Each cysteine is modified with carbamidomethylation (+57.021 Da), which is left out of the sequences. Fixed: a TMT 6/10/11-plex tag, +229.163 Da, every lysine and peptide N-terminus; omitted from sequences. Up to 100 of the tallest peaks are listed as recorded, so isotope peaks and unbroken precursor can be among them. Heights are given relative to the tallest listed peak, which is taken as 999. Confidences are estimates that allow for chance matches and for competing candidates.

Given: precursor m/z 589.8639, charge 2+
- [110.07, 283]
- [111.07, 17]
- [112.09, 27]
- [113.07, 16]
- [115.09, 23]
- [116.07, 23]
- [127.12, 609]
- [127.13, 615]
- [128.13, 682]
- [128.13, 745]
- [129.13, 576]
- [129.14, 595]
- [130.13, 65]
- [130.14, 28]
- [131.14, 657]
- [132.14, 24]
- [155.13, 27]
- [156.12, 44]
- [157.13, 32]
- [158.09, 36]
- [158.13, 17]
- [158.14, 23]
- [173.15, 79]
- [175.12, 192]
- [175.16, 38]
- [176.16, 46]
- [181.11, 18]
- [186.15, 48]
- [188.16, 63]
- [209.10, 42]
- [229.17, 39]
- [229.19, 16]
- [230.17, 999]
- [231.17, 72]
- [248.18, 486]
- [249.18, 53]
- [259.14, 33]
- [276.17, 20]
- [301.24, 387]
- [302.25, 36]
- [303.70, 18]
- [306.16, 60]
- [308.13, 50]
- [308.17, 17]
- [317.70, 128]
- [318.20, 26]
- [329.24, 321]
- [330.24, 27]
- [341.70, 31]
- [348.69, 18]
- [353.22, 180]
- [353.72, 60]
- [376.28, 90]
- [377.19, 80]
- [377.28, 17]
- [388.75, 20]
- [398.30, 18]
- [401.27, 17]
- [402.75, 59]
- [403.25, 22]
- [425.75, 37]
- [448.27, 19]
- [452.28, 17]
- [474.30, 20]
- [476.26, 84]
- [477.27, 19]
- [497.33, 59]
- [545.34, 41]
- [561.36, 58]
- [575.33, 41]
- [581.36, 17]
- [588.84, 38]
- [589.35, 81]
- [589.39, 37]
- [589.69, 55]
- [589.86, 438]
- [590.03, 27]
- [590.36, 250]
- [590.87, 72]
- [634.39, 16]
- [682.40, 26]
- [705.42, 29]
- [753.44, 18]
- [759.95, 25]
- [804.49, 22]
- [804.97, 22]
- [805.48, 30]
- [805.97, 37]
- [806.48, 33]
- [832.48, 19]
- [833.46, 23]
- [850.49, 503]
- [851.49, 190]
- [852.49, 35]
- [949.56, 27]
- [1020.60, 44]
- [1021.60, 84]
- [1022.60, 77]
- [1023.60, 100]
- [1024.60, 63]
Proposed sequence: VPAHAVVTR
Certainty: 99%
Mods: only the fixed ones; Molecular formula: C50[13C]4H92N15[15N]O13; Monoisotopic mass: 1177.7134 Da; Bond coverage: 8 of 8; Stretches of unproven order: none
Fragment matches:
- imm. H, 110.07
- imm. H iso1, 111.07
- imm. R-NH3, 112.09
- reporter ion, 127.12
- reporter ion, 127.13
- reporter ion, 128.13
- reporter ion, 128.13
- reporter ion, 129.13
- reporter ion, 129.14
- reporter ion, 130.13
- reporter ion, 130.14
- reporter ion, 131.14
- reporter ion iso1, 132.14
- y1-NH3, 158.09
- y1, 175.12
- internal AH-CO, 181.11
- internal AH, 209.10
- whole tag, 230.17
- whole tag iso1, 231.17
- y2-NH3, 259.14
- y2, 276.17
- a1, 301.24
- a1 iso1, 302.25
- internal PAH, 306.16
- internal HAV, 308.17
- b4 2+, 317.70
- b4 2+ iso1, 318.20
- b1, 329.24
- b1 iso1, 330.24
- y6 2+, 341.70
- b5 2+, 353.22
- b5 2+ iso1, 353.72
- internal PAHA, 377.19
- a2, 398.30
- b6 2+, 402.75
- b6 2+ iso1, 403.25
- y8 2+, 425.75
- b7 2+, 452.28
- y4, 474.30
- internal PAHAV, 476.26
- internal PAHAV iso1, 477.27
- b3, 497.33
- y5, 545.34
- internal PAHAVV, 575.33
- prec 2+, 589.86
- prec 2+ iso1, 590.36
- prec 2+ iso2, 590.87
- b4, 634.39
- y6, 682.40
- b5, 705.42
- y7, 753.44
- b6, 804.49
- y8-H2O, 832.48
- y8-NH3, 833.46
- y8, 850.49
- y8 iso1, 851.49
- y8 iso2, 852.49

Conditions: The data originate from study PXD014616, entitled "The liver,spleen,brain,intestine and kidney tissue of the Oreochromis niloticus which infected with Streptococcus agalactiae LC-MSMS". The sample derives from Oreochromis niloticus niloticus. Proteins were subjected to digestion with trypsin. Data were collected with HCD fragmentation on Q Exactive.